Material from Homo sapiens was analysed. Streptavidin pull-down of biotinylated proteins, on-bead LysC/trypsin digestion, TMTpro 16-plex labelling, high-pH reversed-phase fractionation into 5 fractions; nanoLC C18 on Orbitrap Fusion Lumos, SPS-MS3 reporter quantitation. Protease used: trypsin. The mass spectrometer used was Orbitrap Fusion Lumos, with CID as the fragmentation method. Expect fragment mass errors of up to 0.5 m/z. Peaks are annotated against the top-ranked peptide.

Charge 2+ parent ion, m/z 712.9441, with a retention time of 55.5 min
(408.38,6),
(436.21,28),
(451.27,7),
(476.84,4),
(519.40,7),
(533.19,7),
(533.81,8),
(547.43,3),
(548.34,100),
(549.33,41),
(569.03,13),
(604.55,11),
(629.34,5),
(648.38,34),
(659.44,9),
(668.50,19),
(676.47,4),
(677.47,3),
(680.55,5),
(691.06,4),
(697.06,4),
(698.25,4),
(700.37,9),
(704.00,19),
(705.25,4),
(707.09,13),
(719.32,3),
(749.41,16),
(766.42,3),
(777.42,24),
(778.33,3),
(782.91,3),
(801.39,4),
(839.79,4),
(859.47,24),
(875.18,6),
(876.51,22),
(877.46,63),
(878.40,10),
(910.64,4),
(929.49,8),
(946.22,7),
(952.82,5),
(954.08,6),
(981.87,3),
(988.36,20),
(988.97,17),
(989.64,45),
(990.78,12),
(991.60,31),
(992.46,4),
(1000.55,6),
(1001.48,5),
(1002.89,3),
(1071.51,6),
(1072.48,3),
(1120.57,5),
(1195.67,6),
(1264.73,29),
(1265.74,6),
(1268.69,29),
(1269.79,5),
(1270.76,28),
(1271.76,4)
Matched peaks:
451.27  y1 +K(tmtpro)
548.34  y2 +P
676.47  y3 +Q
777.42  y4 +T
876.51  y5 +V
989.64  y6 +I
436.21  b1 +(tmtpro)-M
648.38  b3 +IV
749.41  b4 +T
877.46  b5 +Q
659.44  y3-NH3
859.47  b5-H2O or y5-NH3
704.00  precursor-H2O++
778.33  y4 M+1
878.40  b5 M+1
990.78  y6 M+1
Proposed peptide: (tmtpro)-MIVTQPK(tmtpro)
Chance of being right: 0.99
Other candidates: nothing close
PTMs: a TMTpro tag on the N-terminus and a TMTpro tag on K7; Formula: C52[13C]14H115N11[15N]4O16S; Monoisotopic mass: 1423.8718 Da; Mass error: +1.3 ppm; Matched intensity: 49%; Bonds covered: 6 of 6; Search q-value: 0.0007; Taxon: Homo sapiens; Precursor neutral mass: 1423.874 Da